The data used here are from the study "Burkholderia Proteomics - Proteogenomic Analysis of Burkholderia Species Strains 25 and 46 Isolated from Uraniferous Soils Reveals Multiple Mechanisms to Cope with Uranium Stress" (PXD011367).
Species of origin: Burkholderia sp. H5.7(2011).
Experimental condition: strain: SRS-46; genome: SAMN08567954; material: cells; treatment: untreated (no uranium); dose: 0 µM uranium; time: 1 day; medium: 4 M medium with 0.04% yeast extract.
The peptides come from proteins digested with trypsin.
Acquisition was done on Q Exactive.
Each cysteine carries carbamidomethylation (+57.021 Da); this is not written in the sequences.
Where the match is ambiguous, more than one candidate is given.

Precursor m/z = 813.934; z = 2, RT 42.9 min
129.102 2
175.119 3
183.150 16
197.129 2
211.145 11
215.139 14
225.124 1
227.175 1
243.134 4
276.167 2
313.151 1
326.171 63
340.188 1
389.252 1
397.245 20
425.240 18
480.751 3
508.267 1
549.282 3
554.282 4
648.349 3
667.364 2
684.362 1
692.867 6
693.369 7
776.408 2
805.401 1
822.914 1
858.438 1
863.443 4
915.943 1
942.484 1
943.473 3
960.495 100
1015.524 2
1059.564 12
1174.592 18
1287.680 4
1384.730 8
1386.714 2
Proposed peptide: EIPLDVPSQVCITR
Probability: 0.99
Intensity explained: 90% | Backbone bonds with an ion: 12 of 13 | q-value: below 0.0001 | Measured neutral mass: 1625.853 Da
Peak labels: 175.12 y1 | 183.15 IP-CO internal | 197.13 VP internal | 211.15 IP internal | 215.14 a2 | 225.12 b2-H2O | 243.13 b2 | 276.17 y2 | 313.15 PSQ internal | 326.17 PLD internal | 340.19 b3 | 389.25 y3 | 425.24 PLDV internal | 480.75 y8++ | 549.28 y4 | 648.35 y5 | 667.36 b6 | 684.36 y12-NH3++ | 692.87 y12++ | 693.37 y12++ isotope | 776.41 y6 | 863.44 y7 | 942.48 y8-H2O | 943.47 y8-NH3 | 960.50 y8 | 1059.56 y9 | 1174.59 y10 | 1287.68 y11 | 1384.73 y12